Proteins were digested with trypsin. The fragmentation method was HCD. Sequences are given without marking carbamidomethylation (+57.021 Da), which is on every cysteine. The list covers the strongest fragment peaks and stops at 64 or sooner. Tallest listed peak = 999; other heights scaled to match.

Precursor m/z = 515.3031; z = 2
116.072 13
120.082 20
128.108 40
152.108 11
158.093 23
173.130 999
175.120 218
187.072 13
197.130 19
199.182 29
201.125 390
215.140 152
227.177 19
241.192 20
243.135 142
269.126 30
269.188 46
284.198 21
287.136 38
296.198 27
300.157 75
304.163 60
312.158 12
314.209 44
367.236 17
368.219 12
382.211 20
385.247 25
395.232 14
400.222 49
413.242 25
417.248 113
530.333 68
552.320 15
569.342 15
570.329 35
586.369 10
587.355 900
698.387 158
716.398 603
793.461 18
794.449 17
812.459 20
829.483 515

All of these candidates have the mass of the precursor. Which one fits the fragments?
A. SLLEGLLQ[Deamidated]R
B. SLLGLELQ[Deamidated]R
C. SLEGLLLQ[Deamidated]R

Answer A: SLLEGLLQ[Deamidated]R. Ion matches (b and y): 9 for A, 7 for B and 6 for C.

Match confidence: high, 99%
Interpreted peaks:
158.093	y1-NH3
173.130	a2
175.120	y1
187.072	internal EG
199.182	internal LL-CO
201.125	b2
215.140	internal LE-CO
227.177	internal LL
243.135	internal LE
284.198	internal GLL
287.136	y2-NH3
296.198	b3-H2O
300.157	internal LEG
304.163	y2
314.209	b3
400.222	y3-NH3
413.242	internal LLEG
417.248	y3
530.333	y4
570.329	y5-NH3
587.355	y5
698.387	y6-H2O
716.398	y6
812.459	y7-NH3
829.483	y7